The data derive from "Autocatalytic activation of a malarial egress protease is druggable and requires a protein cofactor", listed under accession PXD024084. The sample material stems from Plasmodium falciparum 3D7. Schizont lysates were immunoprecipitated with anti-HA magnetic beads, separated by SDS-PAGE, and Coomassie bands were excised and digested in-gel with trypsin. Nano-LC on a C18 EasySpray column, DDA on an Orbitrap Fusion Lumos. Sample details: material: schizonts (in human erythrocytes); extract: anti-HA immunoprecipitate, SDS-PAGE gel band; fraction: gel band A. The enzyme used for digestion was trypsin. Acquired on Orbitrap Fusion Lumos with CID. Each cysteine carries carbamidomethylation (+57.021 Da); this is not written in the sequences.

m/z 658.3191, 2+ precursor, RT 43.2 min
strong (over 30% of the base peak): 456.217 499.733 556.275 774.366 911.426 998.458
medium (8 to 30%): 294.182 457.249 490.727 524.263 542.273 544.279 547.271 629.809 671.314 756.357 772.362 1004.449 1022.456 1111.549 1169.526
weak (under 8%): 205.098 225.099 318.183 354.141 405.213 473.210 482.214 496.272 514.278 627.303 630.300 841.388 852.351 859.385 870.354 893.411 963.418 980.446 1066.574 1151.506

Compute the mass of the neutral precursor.
1314.624 Da, where the mass equals 2 times (m/z − 1.00728).

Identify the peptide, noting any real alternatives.
GFISHETSYFK (prob. 99%)

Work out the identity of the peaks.
- 556.275: y9²⁺
- 998.458: y8
- 499.733: y8²⁺
- 456.217: y7²⁺
- 774.366: y6
- 911.426: y7
- 1169.526: b10
- 294.182: y2
- 1004.449: b9-H2O
- 544.279: y4
- 671.314: b6
- 1022.456: b9
- 490.727: y8-H2O²⁺
- 1111.549: y9
- 524.263: b5-H2O
- 772.362: b7
- 542.273: b5
- 547.271: y9-H2O²⁺
- 756.357: y6-H2O
- 457.249: y3
- 629.809: y10²⁺
- 514.278: a5
- 980.446: y8-H2O
- 225.099: int. SH
- 405.213: b4
- 1151.506: b10-H2O
- 893.411: y7-H2O
- 841.388: b8-H2O
- 205.098: b2
- 318.183: b3
- 354.141: int. SHE

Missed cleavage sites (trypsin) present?
It has none.